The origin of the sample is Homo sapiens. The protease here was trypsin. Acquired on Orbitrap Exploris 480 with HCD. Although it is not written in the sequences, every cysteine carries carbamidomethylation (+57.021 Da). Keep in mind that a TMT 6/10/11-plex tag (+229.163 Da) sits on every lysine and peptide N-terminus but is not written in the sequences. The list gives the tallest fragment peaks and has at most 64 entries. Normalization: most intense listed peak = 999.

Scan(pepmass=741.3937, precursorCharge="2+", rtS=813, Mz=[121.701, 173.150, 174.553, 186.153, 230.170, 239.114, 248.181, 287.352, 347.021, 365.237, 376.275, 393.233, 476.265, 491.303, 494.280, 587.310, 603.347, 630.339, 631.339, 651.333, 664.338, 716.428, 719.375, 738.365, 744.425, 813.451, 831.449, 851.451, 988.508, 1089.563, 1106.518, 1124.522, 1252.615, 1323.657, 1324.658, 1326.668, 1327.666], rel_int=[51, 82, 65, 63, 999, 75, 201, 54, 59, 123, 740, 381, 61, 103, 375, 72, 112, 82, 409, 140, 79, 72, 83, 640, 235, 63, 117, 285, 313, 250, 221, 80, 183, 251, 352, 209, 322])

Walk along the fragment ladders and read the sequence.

The precursor at m/z 741.3937, charge 2+, has a neutral mass of 1480.773 Da.

Take water plus a proton (19.018) as the start and read the y series from the C-terminus:
y1 376.275: +357.257 = K(+229.16)
y2 491.303: +115.028 = D
y3 651.333: +160.030 = C(+57.02)
y4 738.365: +87.032 = S
y5 851.451: +113.086 = L/I
y6 988.508: +137.057 = H
y7 1089.563: +101.055 = T
Delta mass, final y ion to intact peptide (MH+): 392.22 = Y with the terminal +229.16

b series, N-terminal end first, starting from the mass of a proton (1.007):
b1 393.233: +392.226 = Y with the terminal +229.16
b2 494.280: +101.047 = T
b3 631.339: +137.059 = H
b4 744.425: +113.086 = L/I
b5 831.449: +87.024 = S
b7 1106.518: +275.069 = a gap (could be C(+57.02) + D, in either order)
Delta mass, final b ion to full peptide (MH+ minus water): 357.25 = K(+229.16)

YTHLSCDK is the matched peptide, and its calculated mass is 1480.775 Da. These steps cannot tell L from I.

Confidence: confident, 99%
Peaks accounted for: 230.170: cleaved tag, 239.114: internal TH, 365.237: a(1), 376.275: y(1), 393.233: b(1), 476.265: b(2)-H2O, 491.303: y(2), 494.280: b(2), 603.347: a(3), 631.339: b(3), 651.333: y(3), 716.428: a(4), 738.365: y(4), 744.425: b(4), 813.451: b(5)-H2O, 831.449: b(5), 851.451: y(5), 988.508: y(6), 1089.563: y(7), 1106.518: b(7)